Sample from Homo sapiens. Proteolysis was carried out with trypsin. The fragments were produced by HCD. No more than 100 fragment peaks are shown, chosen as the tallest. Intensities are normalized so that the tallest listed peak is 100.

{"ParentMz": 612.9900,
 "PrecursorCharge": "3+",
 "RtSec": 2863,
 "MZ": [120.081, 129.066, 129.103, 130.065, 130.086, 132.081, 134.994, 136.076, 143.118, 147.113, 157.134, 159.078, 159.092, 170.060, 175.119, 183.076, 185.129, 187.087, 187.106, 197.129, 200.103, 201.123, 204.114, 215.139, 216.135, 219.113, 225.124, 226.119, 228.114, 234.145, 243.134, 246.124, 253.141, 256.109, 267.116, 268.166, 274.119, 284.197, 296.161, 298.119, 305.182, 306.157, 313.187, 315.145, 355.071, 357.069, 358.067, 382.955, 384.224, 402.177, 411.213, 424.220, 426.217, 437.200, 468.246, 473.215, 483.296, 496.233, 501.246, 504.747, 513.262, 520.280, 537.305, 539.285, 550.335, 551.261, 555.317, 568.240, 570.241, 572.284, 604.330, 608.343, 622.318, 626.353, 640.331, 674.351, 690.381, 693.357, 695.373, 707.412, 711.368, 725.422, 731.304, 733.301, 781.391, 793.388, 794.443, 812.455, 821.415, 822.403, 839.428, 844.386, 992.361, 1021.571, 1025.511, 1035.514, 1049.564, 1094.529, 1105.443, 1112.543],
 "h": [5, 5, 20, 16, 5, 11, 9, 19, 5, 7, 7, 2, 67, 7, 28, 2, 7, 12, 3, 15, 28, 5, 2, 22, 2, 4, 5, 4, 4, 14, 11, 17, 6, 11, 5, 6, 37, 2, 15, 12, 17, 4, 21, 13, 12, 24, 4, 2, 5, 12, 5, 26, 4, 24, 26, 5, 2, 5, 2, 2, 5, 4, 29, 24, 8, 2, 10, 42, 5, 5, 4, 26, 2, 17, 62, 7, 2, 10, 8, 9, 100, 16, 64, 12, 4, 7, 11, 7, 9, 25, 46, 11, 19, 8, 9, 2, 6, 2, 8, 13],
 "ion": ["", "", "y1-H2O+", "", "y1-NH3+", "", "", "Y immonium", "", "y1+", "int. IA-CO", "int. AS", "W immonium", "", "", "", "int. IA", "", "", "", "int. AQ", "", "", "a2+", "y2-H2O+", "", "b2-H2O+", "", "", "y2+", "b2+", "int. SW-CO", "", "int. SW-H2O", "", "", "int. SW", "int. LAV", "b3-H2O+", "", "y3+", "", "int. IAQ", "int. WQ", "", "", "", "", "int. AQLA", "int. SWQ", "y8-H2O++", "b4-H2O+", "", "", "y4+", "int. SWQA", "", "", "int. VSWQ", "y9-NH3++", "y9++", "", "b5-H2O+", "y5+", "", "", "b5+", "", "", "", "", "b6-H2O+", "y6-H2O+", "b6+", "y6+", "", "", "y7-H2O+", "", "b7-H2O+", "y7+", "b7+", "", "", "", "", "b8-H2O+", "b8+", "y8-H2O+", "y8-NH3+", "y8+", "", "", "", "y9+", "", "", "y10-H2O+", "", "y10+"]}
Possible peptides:
1) EIAQLAVSWQATAYASK - confident, 99%
Mods: none
Calculated mass: 1835.9418 Da
Residues whose order the peaks leave open: E1-I2, A3-L5